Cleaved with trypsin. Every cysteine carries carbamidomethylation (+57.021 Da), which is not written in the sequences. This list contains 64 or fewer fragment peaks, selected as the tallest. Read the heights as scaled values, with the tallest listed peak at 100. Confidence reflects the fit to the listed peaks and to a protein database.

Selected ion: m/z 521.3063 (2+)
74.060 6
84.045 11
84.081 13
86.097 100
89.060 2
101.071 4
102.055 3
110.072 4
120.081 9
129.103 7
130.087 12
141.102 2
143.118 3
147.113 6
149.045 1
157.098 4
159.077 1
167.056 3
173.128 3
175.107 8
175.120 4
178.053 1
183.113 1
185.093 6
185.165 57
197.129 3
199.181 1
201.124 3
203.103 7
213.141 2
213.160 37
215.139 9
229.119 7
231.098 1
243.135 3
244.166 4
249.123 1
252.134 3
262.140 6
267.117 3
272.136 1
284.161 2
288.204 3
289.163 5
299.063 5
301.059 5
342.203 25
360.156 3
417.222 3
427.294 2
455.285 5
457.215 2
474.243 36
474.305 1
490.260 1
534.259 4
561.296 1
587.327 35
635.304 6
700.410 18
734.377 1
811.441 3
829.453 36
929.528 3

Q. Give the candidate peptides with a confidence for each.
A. IVEIIGQGGR (0.99)

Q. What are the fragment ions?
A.
mz,ion
86.097,imm L/I
185.165,a2
213.160,b2
474.243,y5
829.453,y8
587.327,y6
342.203,b3
700.410,y7
84.045,imm E-18
215.139,internal EI-28
229.119,internal VE
455.285,b4
289.163,y3
175.120,y1
101.071,imm Q
243.135,internal EI
102.055,imm E
201.124,internal VE-28
811.441,y8-18
417.222,y4
427.294,a4
457.215,y5-17
272.136,y3-17

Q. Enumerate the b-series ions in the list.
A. b2, b3 and b4.

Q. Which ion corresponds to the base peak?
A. Ion imm L/I is the peak at m/z 86.097: the immonium ion of leucine or isoleucine.